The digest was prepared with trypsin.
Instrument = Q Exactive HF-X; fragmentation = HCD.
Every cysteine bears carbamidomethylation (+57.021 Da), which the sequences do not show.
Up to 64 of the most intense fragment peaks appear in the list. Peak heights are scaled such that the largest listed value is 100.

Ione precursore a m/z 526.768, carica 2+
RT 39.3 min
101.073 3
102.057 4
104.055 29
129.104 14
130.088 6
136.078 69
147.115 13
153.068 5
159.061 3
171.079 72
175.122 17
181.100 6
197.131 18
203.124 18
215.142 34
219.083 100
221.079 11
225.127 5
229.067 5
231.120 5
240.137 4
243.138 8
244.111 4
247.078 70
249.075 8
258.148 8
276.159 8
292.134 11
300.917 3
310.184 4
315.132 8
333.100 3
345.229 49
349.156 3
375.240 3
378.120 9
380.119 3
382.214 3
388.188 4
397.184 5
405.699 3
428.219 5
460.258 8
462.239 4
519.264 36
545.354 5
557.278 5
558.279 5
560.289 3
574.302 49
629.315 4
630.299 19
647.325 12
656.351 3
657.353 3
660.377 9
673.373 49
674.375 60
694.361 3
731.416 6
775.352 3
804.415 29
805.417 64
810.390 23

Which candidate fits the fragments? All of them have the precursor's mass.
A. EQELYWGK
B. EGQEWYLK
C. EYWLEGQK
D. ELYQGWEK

D, ELYQGWEK. Number of matched b and y ions: 2 for A, 3 for B, 3 for C and 8 for D.

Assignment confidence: 0.90
Identified fragments: Y immonium 136.078, y4 519.264, a2 215.142, y6 810.390, y5-NH3 630.299, y1-H2O 129.104, y1 147.115, y5 647.325, b2 243.138, y2 276.159, y2-H2O 258.148, y1-NH3 130.088, y6-NH3(2+) 397.184, b2-H2O 225.127, y5-H2O 629.315, y3 462.239, b3-H2O 388.188, a1 102.057, Q immonium 101.073, y6(2+) 405.699, internal YQG 349.156
Further peaks fit a co-eluting peptide: DMMVNDGIR (2+), giving y1 175.122, b2 247.078, y3 345.229, b3 378.120, y4 460.258, y5 574.302, y6 673.373, y7 804.415